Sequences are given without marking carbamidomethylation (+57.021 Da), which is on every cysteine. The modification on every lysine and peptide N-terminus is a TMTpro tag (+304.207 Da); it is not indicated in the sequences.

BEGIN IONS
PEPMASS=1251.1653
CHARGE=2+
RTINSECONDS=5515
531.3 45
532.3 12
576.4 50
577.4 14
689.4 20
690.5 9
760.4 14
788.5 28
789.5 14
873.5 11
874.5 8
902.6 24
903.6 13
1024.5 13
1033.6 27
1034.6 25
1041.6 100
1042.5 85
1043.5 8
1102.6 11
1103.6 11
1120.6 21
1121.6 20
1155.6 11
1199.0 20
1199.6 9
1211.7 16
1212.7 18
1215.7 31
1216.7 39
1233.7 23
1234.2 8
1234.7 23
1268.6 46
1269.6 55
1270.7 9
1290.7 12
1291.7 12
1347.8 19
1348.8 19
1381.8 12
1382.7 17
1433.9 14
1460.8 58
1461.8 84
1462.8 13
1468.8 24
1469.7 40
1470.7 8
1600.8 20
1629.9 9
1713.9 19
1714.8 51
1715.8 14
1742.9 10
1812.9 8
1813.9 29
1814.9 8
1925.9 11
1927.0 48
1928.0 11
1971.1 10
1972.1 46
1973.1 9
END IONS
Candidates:
1. GVDIVNMSIGGLPALNDGNNAR: 0.90
Modified residues: only the fixed ones
Backbone bonds with an ion: 13 of 21
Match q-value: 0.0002
Order taken from the database: G1-D3, P13-A14, N16-D17, G18-R22
Peaks accounted for:
- y5, 531.3
- y7, 760.4
- y8, 873.5
- y10, 1041.6
- y12, 1211.7
- y13, 1268.6
- y14, 1381.8
- y15, 1468.8
- y17, 1713.9
- y18, 1812.9
- y19, 1925.9
- b3, 576.4
- b4, 689.4
- b5, 788.5
- b6, 902.6
- b7, 1033.6
- b8, 1120.6
- b9, 1233.7
- b10, 1290.7
- b11, 1347.8
- b12, 1460.8
- b17, 1971.1
- y10-NH3, 1024.5
- b8-H2O, 1102.6
- b9-H2O, 1215.7
- b9-NH3, 1216.7
- y5+i, 532.3
- b3+i, 577.4
- b4+i, 690.5
- b5+i, 789.5
- b6+i, 903.6
- b10+i, 1291.7
- b11+i, 1348.8

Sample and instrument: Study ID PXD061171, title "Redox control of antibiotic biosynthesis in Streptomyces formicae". Sample: Streptomyces formicae. Conditions of this sample: material: whole-cell biomass; medium: SFM agar; time: 5 days growth. Peptides were generated by digestion with trypsin. Which instrument and fragmentation? Orbitrap Eclipse and CID. MS2 resolution: low (0.5 m/z tolerance).